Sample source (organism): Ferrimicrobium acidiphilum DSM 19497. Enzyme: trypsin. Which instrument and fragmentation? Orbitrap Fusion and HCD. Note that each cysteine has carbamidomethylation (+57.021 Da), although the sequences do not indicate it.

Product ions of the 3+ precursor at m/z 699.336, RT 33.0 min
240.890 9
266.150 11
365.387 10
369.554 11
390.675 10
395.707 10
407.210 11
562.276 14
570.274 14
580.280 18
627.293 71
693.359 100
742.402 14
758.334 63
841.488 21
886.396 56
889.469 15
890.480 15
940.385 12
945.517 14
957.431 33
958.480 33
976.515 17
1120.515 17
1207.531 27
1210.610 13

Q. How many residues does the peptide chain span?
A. It contains 18 residues.

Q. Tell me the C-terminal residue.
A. R (arginine).

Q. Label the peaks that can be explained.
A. y3+ +TMR = 407.210, y4+ +Y = 570.274, y5+ +G = 627.293, y6+ +M = 758.334, y7+ +Q = 886.396, y8+ +A = 957.431, y10+ +SY = 1207.531, b5+ = 580.280, b6+ +I = 693.359, b7++ +P = 395.707, b8+ +V = 889.469, b9+ +S = 976.515, b11+ +YA = 1210.610, y8-NH3+ = 940.385, b8+ isotope = 890.480

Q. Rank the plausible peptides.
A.
- VHVDEIPVSYAQMGYTMR	high